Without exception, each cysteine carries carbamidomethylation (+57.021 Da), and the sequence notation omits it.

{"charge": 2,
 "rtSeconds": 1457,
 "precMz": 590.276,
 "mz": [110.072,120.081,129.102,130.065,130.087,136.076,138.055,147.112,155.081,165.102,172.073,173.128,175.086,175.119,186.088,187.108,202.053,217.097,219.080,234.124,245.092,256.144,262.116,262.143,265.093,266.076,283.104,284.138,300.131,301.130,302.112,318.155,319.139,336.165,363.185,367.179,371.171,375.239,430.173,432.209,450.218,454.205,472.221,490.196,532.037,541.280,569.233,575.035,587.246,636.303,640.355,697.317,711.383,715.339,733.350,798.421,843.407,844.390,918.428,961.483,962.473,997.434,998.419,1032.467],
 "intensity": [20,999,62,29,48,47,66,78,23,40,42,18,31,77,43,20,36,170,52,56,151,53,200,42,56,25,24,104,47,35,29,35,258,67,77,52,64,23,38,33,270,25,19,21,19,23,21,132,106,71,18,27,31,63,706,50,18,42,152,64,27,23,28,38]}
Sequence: FNGQPWSTDK (99%)
Modifications: none
Chemical formula: C53H74N14O17
Share of listed intensity explained: 75%
Cleavages seen: 9 of 9
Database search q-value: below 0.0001
Observed mass: 1178.537 Da
Residues the ladder does not order: none
Peak identities: imm(F) 120.081, y1-H2O 129.102, y1-NH3 130.087, y1 147.112, internal NG 172.073, internal GQ 186.088, a2 234.124, b2-NH3 245.092, internal PW-CO 256.144, b2 262.116, y2 262.143, internal PW 284.138, internal NGQ 300.131, b3-H2O 301.130, b3-NH3 302.112, b3 319.139, y3 363.185, y6++ 367.179, internal PWS 371.171, b4-NH3 430.173, y4-H2O 432.209, y4 450.218, internal PWST 472.221, internal PWSTD 587.246, y5 636.303, y6-H2O 715.339, y6 733.350, y7-H2O 843.407, y7-NH3 844.390, b8 918.428, y9 1032.467

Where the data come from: Digested with trypsin. Instrument = Q Exactive; fragmentation = HCD.